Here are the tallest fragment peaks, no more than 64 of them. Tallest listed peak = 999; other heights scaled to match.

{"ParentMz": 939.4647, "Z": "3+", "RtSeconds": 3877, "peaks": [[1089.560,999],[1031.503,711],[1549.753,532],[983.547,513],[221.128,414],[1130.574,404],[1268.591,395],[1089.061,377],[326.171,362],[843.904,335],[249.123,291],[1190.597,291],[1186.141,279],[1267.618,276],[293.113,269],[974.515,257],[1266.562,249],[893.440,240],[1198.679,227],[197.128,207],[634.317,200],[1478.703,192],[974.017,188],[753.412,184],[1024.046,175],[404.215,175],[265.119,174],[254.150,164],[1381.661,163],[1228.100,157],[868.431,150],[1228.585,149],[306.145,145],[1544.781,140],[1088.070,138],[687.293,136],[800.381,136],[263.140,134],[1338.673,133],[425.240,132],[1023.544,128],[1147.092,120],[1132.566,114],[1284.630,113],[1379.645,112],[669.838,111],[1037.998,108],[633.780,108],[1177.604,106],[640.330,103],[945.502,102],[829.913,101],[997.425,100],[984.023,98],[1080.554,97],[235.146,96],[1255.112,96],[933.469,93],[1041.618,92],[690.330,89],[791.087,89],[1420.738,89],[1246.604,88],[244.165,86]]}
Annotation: 640.33 is y6, 753.41 is y7 +I, 868.43 is y8 +D, 1031.50 is y9 +Y, 1130.57 is y10 +V, 1267.62 is y11 +H, 634.32 is y11^2, 1338.67 is y12 +A, 669.84 is y12^2, 1228.10 is y22^2, 1284.63 is y23^2 +I, 249.12 is b2 +TF, 1266.56 is b11, 633.78 is b11^2, 1379.65 is b12 +L, 690.33 is b12^2, 1478.70 is b13 +V, 1549.75 is b14 +A, 843.90 is b15^2 +H, 893.44 is b16^2 +V, 1132.57 is b20^2, 1420.74 is y13-NH3, 221.13 is a2, 933.47 is p-H2O^3, 235.15 is VY-CO internal, 263.14 is VY internal
Best hit: TFITQDSSRDDLVAHVYDISYGSVK (0.99)
PTMs: none
Calculated monoisotopic mass: 2815.3665 Da
Error: +2.1 ppm
Matched intensity: 43%
Bond coverage: 12 of 24
Source protein: Amidophosphoribosyltransferase (SAMN05192540_0989, A0A1H4KL89)
Residues: 427-451
Precursor neutral mass: 2815.372 Da

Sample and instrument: organism=Maribacter sp. MAR_2009_72. Conditions of this sample: strain: MAR_2009_72 (DSM 29384); material: cells; medium: HaHa_100V with 0.3 g/L casamino acids; treatment: galactose; dose: 2 g/L; time: harvest at OD600 0.25. Cleaved with trypsin. Run on Q Exactive HF, fragmented with HCD.